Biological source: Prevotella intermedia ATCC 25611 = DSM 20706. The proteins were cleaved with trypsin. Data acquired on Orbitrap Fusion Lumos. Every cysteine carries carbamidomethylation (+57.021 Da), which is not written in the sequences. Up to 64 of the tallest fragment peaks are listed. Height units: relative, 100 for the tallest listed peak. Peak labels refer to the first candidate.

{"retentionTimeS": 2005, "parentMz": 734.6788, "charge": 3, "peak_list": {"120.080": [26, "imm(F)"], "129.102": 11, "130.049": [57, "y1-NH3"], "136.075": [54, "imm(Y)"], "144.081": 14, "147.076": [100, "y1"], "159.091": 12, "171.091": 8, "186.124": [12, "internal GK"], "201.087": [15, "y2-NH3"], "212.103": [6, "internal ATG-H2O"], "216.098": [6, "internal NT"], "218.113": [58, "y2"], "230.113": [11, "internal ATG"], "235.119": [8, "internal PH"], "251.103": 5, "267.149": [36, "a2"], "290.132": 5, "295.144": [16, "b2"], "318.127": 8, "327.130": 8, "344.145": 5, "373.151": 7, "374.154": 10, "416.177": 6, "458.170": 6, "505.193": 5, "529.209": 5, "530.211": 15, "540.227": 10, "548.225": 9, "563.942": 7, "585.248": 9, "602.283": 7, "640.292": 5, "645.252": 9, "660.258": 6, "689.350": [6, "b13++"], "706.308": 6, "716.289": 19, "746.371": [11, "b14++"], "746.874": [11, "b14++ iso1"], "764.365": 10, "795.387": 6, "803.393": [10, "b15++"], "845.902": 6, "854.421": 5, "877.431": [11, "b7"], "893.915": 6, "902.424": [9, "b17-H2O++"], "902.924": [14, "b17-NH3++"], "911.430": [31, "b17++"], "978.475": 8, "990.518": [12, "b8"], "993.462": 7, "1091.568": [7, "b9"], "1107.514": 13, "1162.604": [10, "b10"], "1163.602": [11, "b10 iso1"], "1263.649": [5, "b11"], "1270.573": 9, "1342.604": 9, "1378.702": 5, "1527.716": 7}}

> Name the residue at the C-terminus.
That is glutamine (Q).

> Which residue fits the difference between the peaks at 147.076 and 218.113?
It works out to 71.037, which fits alanine (A) (residue mass 71.037).

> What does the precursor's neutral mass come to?
First m/z − 1.00728, then × 3: 2201.015 Da.

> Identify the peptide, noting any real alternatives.
FFGKPHYLTATGGNNTDYAQ
Assignment confidence: 0.99

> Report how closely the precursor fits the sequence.
m/z calculated: 734.6799. Resulting error: -1.5 ppm.

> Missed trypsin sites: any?
Zero.

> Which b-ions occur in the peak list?
b2, b7, b8, b9, b10, b11, b13, b14, b15 and b17.

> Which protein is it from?
Uncharacterized protein (CTI18_03575, A0A2G8IAC2), residues 372 to 391.